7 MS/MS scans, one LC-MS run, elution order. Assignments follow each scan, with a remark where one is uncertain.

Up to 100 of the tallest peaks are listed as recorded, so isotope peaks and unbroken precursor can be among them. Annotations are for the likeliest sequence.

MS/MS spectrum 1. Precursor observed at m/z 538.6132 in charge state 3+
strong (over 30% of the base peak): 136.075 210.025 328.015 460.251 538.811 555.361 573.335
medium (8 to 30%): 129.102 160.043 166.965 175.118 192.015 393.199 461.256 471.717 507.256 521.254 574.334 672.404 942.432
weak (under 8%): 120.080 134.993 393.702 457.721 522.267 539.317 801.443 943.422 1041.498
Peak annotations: 136.075 immonium Y | 175.118 y(1) | 460.251 y(4) | 461.256 y(4)+i | 471.717 b(7)^2 | 521.254 b(8)^2 | 573.335 y(5) | 574.334 y(5)+i | 672.404 y(6) | 801.443 y(7) | 942.432 b(7) | 1041.498 b(8)
Best candidate: SKRDYYEVLGVER
Estimated confidence: good
PTMs: none
Matched intensity: 54%
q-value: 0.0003
Taxon: Pseudomonas putida

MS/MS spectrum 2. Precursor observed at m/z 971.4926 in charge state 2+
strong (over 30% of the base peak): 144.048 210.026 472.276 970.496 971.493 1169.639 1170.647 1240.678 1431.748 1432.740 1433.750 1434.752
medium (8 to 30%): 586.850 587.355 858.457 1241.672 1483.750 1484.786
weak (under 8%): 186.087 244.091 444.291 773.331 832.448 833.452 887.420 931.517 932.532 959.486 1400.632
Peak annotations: 186.087 b(2) | 244.091 DQ internal | 472.276 y(4) | 858.457 y(8) | 971.493 precursor^2 | 1169.639 y(11) | 1170.647 y(11)+i | 1240.678 y(12) | 1241.672 y(12)+i | 1483.750 y(14)
Best candidate: GQSSVDQAPITGESLPVEK
Estimated confidence: good
PTMs: none
Matched intensity: 41%
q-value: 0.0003
Taxon: Pseudomonas putida

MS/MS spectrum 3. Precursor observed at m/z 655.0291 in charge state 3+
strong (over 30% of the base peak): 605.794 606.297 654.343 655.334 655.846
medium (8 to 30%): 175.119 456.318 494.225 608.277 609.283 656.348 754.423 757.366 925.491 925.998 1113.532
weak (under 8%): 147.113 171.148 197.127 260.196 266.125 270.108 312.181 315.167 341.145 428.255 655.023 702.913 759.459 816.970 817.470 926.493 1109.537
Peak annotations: 147.113 y(1) | 260.196 y(2) | 456.318 y(4) | 655.023 precursor^3 | 702.913 y(12)^2 | 759.459 y(13)^2 | 816.970 y(14)^2 | 817.470 y(14)^2+i | 925.491 y(16)^2 | 925.998 y(16)^2+i | 926.493 y(16)^2+2i
Best candidate: LGC[Carbamidomethyl]DLLVKDVQHEPVLK
Estimated confidence: good
PTMs: carbamidomethylation on C3
Matched intensity: 14%
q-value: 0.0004
Taxon: Pseudomonas putida

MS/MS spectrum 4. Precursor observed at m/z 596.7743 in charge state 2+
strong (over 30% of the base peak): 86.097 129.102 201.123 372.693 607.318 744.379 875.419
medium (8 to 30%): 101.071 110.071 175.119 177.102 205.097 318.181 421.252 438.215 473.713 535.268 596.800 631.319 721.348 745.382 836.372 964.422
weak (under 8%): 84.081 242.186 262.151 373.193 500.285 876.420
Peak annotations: 86.097 immonium L/I | 101.071 immonium Q | 175.119 y(1) | 201.123 a(2) | 262.151 y(2) | 473.713 y(7)-H2O^2 | 535.268 y(4) | 721.348 y(5) | 836.372 y(6) | 964.422 y(7)
Best candidate: DIQDWC[Carbamidomethyl]ISR
Estimated confidence: firm
PTMs: carbamidomethylation on C6
Matched intensity: 39%
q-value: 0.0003
Taxon: Pseudomonas putida
Further peaks fit a co-eluting peptide: GFIMHADFVR (2+), giving 205.097 b(2) | 318.181 b(3) | 607.318 y(5) | 744.379 y(6) | 875.419 y(7)

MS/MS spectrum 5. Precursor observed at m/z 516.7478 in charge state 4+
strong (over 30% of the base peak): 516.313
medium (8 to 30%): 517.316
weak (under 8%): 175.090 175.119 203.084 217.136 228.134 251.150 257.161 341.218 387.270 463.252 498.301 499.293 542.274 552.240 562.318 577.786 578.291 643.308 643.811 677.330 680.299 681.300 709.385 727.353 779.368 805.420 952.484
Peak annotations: 251.150 b(2) | 542.274 y(9)^2 | 552.240 b(5) | 577.786 y(10)^2 | 578.291 y(10)^2+i | 643.308 y(11)^2 | 643.811 y(11)^2+i | 677.330 y(6) | 680.299 b(6) | 681.300 b(6)+i | 779.368 b(7) | 805.420 y(7) | 952.484 y(8)
Best candidate: LHEGDQVMAMFKENMGVK
Estimated confidence: firm
PTMs: none
Matched intensity: 9%
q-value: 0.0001
Taxon: Pseudomonas putida
Further peaks fit a co-eluting peptide: VQLVGDDLFVTNTK (3+), giving 228.134 b(2) | 341.218 b(3) | 463.252 y(4) | 562.318 y(5) | 709.385 y(6)

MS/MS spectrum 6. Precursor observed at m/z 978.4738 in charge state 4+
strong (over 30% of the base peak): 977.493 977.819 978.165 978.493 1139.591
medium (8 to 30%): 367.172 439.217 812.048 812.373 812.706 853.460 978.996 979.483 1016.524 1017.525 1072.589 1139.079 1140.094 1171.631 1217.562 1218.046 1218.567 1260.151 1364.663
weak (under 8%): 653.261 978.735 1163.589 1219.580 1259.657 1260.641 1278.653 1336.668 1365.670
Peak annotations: 367.172 b(3) | 439.217 y(3) | 812.048 b(22)^3 | 853.460 y(7) | 1016.524 y(8) | 1017.525 y(8)+i | 1163.589 y(9) | 1217.562 b(22)^2 | 1259.657 y(21)^2 | 1364.663 y(11) | 1365.670 y(11)+i
Best candidate: THQFAEDAGPMAHPVRPDSFIEISNFYTLTVYEK
Estimated confidence: tentative

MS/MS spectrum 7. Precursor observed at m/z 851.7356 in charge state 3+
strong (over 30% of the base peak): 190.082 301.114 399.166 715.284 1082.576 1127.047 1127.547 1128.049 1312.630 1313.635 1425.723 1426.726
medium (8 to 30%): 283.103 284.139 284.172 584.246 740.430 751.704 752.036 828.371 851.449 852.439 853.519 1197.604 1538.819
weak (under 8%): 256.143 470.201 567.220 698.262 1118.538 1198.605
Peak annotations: 256.143 PW-CO internal | 283.103 b(3)-H2O | 284.139 PW internal | 284.172 y(2) | 301.114 b(3) | 399.166 PWD internal | 470.201 PWDA internal | 567.220 b(5)-NH3 | 584.246 b(5) | 715.284 PWDANM internal | 740.430 y(6) | 751.704 y(20)^3 | 752.036 y(20)^3+i | 853.519 y(7) | 1082.576 y(10) | 1118.538 y(20)-NH3^2 | 1127.047 y(20)^2 | 1127.547 y(20)^2+i | 1128.049 y(20)^2+2i | 1197.604 y(11) | 1198.605 y(11)+i | 1312.630 y(12) | 1313.635 y(12)+i | 1425.723 y(13) | 1426.726 y(13)+i | 1538.819 y(14)
Best candidate: DGQPWDANMILDDGGDLTELLHK
Estimated confidence: tentative
Close rivals: DGQPWDANMILDDGGDLTEILHK - tentative
The I/L forms fit the peaks equally well.

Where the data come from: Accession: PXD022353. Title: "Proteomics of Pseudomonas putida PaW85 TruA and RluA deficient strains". Biological source: Pseudomonas putida KT2440. Recorded for this sample: strain: PaW85 (KT2440 isogenic); material: whole cells; genotype: truA deletion; medium: M9 glucose + casamino acids; time: mid-log phase. The protease used was trypsin. Mass spectrometer used: LTQ Orbitrap XL.